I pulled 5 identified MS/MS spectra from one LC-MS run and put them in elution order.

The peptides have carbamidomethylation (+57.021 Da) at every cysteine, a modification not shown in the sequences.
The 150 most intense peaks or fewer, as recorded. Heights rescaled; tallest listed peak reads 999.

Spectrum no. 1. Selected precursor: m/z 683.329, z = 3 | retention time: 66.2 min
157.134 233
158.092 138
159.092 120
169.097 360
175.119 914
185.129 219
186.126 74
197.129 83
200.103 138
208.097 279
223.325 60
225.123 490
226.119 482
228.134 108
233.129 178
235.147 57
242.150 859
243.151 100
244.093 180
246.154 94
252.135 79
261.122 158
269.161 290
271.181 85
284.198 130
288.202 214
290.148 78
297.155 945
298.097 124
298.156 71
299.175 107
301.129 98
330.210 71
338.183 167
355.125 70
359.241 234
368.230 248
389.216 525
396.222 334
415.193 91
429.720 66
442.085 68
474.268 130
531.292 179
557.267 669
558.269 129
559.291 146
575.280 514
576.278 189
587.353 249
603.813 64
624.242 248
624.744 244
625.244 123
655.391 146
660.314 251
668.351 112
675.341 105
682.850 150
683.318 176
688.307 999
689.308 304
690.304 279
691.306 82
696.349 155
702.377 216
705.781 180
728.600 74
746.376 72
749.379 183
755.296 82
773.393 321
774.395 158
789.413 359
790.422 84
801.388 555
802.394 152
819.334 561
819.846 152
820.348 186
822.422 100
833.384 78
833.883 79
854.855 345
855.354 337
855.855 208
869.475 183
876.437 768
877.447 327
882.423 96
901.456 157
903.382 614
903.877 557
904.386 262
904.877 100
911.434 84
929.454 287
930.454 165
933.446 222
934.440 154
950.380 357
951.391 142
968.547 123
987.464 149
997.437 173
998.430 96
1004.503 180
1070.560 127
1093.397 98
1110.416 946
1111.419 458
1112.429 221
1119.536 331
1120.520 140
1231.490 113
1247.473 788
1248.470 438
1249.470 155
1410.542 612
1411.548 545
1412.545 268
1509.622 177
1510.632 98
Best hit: RAAEEMLQN[Deamidated]QSSDLDLAR, probability 85% / none of these, probability 15%
Modified residues: deamidation on N9
Formula: C82H138N26O33S
Theoretical neutral mass: 2046.9640 Da
Intensity explained: 28%
Cleavages seen: 13 of 17
Order taken from the database: R1-E5
Assignments:
175.119 → y1 +R
246.154 → y2 +A
359.241 → y3 +L
474.268 → y4 +D
587.353 → y5 +L
702.377 → y6 +D
789.413 → y7 +S
876.437 → y8 +S
1004.503 → y9 +Q
1119.536 → y10 +N[Deamidated]
557.267 → b5
688.307 → b6 +M
801.388 → b7 +L
929.454 → b8 +Q
158.092 → y1-17
429.720 → y8-18(2+)
987.464 → y9-17
911.434 → b8-18
660.314 → a6
773.393 → a7
901.456 → a8
558.269 → b5 iso1
689.308 → b6 iso1
774.395 → a7 iso1
790.422 → y7 iso1
802.394 → b7 iso1
877.447 → y8 iso1
930.454 → b8 iso1

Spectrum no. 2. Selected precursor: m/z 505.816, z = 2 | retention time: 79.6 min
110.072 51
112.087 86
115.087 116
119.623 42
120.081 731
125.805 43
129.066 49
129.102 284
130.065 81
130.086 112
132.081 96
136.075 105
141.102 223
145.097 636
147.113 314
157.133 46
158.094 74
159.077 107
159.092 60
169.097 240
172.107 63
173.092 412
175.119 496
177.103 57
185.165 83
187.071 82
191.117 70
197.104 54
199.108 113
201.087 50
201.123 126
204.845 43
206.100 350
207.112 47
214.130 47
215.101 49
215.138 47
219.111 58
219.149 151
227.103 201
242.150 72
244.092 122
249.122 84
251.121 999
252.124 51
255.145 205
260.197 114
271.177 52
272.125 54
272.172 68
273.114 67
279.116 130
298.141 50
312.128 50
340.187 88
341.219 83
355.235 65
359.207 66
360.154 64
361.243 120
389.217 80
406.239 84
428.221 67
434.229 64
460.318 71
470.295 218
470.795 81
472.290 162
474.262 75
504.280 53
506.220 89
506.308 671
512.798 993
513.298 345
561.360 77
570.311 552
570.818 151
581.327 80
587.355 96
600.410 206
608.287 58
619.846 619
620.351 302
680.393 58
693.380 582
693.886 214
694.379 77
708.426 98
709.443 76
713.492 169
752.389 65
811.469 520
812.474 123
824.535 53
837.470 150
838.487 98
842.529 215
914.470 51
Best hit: APELGAIVIK, probability 90%
Modified residues: none
Formula: C47H83N11O13
Theoretical neutral mass: 1009.6172 Da
Intensity explained: 14%
Cleavages seen: 6 of 9
Order taken from the database: G5-V8
Assignments:
147.113 → y1 +K
260.197 → y2 +I
600.410 → y6
713.492 → y7 +L
842.529 → y8 +E
470.295 → y9(2+) +P
169.097 → b2 +AP
298.141 → b3 +E
129.102 → y1-18
130.086 → y1-17
824.535 → y8-18
141.102 → a2
470.795 → y9(2+) iso1

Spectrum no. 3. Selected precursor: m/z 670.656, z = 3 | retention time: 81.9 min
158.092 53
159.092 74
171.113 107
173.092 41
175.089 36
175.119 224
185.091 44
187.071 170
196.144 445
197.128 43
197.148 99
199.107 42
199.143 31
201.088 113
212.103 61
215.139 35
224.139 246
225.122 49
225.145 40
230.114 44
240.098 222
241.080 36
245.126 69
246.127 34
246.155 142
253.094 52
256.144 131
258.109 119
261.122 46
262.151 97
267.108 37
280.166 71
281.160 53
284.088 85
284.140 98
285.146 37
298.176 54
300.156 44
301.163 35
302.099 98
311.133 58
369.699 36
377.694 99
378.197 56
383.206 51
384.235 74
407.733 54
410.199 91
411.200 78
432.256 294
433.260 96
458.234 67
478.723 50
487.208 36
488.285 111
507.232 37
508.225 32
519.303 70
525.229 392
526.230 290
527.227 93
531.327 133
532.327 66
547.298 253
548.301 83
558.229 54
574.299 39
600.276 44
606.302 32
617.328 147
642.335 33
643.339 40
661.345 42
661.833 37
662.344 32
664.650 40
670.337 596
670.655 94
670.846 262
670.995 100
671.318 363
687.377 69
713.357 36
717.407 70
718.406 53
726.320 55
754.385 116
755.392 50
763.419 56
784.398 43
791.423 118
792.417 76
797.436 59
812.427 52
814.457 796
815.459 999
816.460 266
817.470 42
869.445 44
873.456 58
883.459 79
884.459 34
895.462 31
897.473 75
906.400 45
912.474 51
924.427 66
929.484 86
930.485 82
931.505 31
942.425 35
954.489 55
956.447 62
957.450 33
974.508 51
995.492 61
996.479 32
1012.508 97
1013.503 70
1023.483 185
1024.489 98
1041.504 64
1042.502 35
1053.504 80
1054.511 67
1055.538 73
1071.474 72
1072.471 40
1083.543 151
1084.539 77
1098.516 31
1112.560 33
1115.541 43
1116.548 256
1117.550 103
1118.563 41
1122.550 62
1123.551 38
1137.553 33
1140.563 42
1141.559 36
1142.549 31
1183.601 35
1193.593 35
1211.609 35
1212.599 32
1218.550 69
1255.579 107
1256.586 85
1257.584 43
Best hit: RLNYPFFDSDHELEAR with an M+1 precursor, probability 99%
Modified residues: none
Formula: C90H129N25O28
Theoretical neutral mass: 2007.9439 Da
Intensity explained: 18%
Cleavages seen: 11 of 15
Order taken from the database: R1-N3, P5-F6, L13-E14
Assignments:
175.119 → y1 +R
246.155 → y2 +A
488.285 → y4 +LE
617.328 → y5 +E
754.385 → y6 +H
377.694 → y6(2+)
956.447 → y8 +SD
478.723 → y8(2+)
1071.474 → y9 +D
1218.550 → y10 +F
384.235 → b3 +RLN
547.298 → b4 +Y
791.423 → b6 +PF
1053.504 → b8 +FD
1140.563 → b9 +S
1255.579 → b10 +D
158.092 → y1-17
300.156 → y5-18(2+)
1122.550 → b9-18
519.303 → a4
1112.560 → a9
664.650 → parent-17(3+)
378.197 → y6(2+) iso1
548.301 → b4 iso1
755.392 → y6 iso1
957.450 → y8 iso1
1054.511 → b8 iso1
1072.471 → y9 iso1
1123.551 → b9-18 iso1
1141.559 → b9 iso1
1256.586 → b10 iso1
1257.584 → b10 iso2

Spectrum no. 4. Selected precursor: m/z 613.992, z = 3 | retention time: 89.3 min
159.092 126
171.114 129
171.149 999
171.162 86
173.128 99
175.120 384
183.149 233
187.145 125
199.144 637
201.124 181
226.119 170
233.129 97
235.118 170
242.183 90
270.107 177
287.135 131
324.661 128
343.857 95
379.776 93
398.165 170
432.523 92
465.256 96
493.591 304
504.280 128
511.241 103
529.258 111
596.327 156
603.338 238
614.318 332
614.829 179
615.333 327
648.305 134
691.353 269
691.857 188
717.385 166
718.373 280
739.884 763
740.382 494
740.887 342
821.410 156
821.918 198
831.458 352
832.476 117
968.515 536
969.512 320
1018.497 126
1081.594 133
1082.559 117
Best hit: VVYPGDQLHLN[Deamidated]VTVER, probability 98%
Modified residues: deamidation on N11
Formula: C82H130N22O26
Theoretical neutral mass: 1838.9527 Da
Intensity explained: 69%
Cleavages seen: 10 of 15
Order taken from the database: G5-Q7, T13-E15
Assignments:
175.120 → y1 +R
504.280 → y4 +TVE
603.338 → y5 +V
718.373 → y6 +N[Deamidated]
831.458 → y7 +L
968.515 → y8 +H
1081.594 → y9 +L
691.353 → y12(2+) +GDQ
739.884 → y13(2+) +P
493.591 → y13(3+)
821.410 → y14(2+) +Y
199.144 → b2 +VV
287.135 → y2-17
596.327 → y10-18(2+)
171.149 → a2
173.128 → internal VT-28
201.124 → internal VT
270.107 → internal PGD
398.165 → internal PGDQ
691.857 → y12(2+) iso1
740.382 → y13(2+) iso1
740.887 → y13(2+) iso2
821.918 → y14(2+) iso1
969.512 → y8 iso1

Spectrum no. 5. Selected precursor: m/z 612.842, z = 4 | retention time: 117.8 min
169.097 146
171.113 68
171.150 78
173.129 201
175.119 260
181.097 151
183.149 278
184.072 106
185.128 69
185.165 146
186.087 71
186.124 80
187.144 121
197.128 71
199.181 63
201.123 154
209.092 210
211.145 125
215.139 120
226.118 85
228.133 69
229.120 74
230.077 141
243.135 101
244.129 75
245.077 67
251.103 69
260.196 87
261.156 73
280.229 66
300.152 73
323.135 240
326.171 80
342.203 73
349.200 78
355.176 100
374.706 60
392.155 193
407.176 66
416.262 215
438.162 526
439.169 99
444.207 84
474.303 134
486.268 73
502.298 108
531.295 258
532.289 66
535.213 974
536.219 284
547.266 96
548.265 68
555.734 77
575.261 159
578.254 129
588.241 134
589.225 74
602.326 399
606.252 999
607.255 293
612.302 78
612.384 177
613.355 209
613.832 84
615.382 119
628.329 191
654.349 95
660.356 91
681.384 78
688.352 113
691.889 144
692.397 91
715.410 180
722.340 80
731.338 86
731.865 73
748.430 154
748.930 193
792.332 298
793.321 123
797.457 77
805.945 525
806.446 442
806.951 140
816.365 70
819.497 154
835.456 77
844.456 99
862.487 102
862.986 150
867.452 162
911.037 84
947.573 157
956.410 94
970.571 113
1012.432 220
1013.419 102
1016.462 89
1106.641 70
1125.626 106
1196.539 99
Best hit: IAKDEAPLDLTRPAIELAN[Deamidated]QIR, probability 98%
Modified residues: deamidation on N19
Formula: C107H182N30O35
Theoretical neutral mass: 2447.3384 Da
Intensity explained: 24%
Cleavages seen: 12 of 21
Order taken from the database: I1-A2, K3-A6, T11-R12, P13-I15, A18-N19, Q20-I21
Assignments:
175.119 → y1 +R
416.262 → y3 +QI
602.326 → y5 +AN[Deamidated]
715.410 → y6 +L
844.456 → y7 +E
1125.626 → y10 +PAI
691.889 → y12(2+) +TR
748.430 → y13(2+) +L
805.945 → y14(2+) +D
862.487 → y15(2+) +L
185.128 → b2 +IA
628.329 → b6
326.171 → internal PLD
342.203 → internal LDL
444.207 → internal AKDE
486.268 → internal DLTR
692.397 → y12(2+) iso1
748.930 → y13(2+) iso1
806.446 → y14(2+) iso1
806.951 → y14(2+) iso2
862.986 → y15(2+) iso1

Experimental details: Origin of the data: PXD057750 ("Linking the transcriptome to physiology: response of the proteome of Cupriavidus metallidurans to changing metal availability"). The biological source of the sample is Cupriavidus metallidurans CH34. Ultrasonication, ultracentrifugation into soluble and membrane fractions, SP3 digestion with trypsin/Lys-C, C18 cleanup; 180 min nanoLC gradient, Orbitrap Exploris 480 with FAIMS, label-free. The sample: medium: Tris-buffered mineral salt medium with sodium gluconate. Protease for the digest: trypsin. The instrument was Orbitrap Exploris 480, and the fragmentation method was HCD.